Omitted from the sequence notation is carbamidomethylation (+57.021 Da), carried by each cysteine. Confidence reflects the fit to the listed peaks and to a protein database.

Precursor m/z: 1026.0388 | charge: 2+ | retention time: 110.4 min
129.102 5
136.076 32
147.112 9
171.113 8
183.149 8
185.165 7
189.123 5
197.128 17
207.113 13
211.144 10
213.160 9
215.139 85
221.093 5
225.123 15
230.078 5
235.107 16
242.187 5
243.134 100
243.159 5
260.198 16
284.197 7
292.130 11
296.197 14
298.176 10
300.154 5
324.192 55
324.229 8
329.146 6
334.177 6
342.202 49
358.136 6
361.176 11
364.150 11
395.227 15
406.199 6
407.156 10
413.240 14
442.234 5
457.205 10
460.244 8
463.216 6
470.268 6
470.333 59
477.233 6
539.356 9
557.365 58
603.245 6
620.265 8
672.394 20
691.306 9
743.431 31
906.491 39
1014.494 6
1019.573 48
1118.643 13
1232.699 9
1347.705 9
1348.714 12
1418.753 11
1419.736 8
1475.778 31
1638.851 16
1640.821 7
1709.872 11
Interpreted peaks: 129.102 -> y1-H2O; 136.076 -> imm. Y; 147.112 -> y1; 171.113 -> internal VA; 183.149 -> internal PL-CO; 185.165 -> internal LV-CO; 207.113 -> internal AY-CO; 211.144 -> internal PL; 213.160 -> internal LV; 215.139 -> a2; 221.093 -> internal YG; 225.123 -> b2-H2O; 230.078 -> internal DN; 235.107 -> internal AY; 242.187 -> y2-H2O; 243.134 -> b2; 260.198 -> y2; 284.197 -> internal LVA; 292.130 -> internal AYG; 298.176 -> internal SPL; 324.192 -> b3-H2O; 324.229 -> internal PLL; 329.146 -> internal DNV; 334.177 -> internal VAY; 342.202 -> b3; 358.136 -> internal GADN; 395.227 -> b4-H2O; 407.156 -> internal YGAD; 413.240 -> b4; 463.216 -> internal LYAD; 470.333 -> y4; 539.356 -> y5-H2O; 557.365 -> y5; 672.394 -> y6; 743.431 -> y7; 906.491 -> y8; 1014.494 -> b10-H2O; 1019.573 -> y9; 1118.643 -> y10; 1232.699 -> y11; 1347.705 -> y12; 1348.714 -> y12 iso1; 1418.753 -> y13; 1475.778 -> y14; 1638.851 -> y15; 1709.872 -> y16
Proposed sequence: ELVAYGADNVLYADSPLLK
Probability: 99%
Mods: none | Theoretical neutral mass: 2050.0623 Da | Precursor mass error: +0.4 ppm | Matched intensity: 86% | Cleavages seen: 16 of 18 | Neutral mass: 2050.063 Da | Residues the ladder does not order: E1-L2, P16-L17

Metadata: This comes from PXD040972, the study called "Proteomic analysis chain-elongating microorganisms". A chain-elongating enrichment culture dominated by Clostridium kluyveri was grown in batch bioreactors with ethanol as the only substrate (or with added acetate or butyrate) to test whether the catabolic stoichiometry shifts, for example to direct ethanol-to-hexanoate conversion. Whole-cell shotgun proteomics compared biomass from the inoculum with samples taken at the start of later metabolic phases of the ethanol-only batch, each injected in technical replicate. Sample conditions: organism: Clostridium kluyveri-dominated enrichment culture; material: cell pellet; medium: mineral medium. Proteins were cut into peptides with trypsin. Fragmentation was carried out by HCD, with Q Exactive as the instrument.